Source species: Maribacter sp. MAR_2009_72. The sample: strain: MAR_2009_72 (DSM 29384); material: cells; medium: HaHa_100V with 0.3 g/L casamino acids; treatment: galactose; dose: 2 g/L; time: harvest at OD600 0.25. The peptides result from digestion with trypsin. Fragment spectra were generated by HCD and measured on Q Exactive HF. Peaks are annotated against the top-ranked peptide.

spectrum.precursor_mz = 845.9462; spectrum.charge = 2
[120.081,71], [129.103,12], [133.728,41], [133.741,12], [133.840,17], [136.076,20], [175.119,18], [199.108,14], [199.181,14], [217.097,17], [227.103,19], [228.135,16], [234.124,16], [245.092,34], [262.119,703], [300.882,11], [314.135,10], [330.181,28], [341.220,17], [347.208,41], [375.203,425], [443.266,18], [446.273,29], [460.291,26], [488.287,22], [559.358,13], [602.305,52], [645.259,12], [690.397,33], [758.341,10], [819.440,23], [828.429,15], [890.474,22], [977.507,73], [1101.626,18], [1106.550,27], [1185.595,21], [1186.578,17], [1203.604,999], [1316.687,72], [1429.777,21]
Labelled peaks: y1 +R at 175.12, y4 +GTI at 446.27, y5 +I at 559.36, y6 +M at 690.40, y7 +E at 819.44, y8 +A at 890.47, y9 +S at 977.51, y10 +E at 1106.55, y11 +P at 1203.60, y11 2+ at 602.31, y12 +I at 1316.69, y13 +I at 1429.78, b2 +FN at 262.12, b3 +I at 375.20, b4 +I at 488.29, y11-H2O at 1185.60, y11-NH3 at 1186.58, b2-NH3 at 245.09, a2 at 234.12, a3 at 347.21, a4 at 460.29, PE-CO internal at 199.11, PE internal at 227.10, NI internal at 228.14, PES internal at 314.14, NII internal at 341.22, PESAEM internal at 645.26, immonium F at 120.08
Putative peptide: FNIIPESAEMIGTIR - 99%
Elemental formula: C75H123N19O23S | Mass error: +1.1 ppm | Intensity explained: 92% | Backbone bonds with an ion: 11 of 14 | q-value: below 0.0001 | Measured neutral mass: 1689.878 Da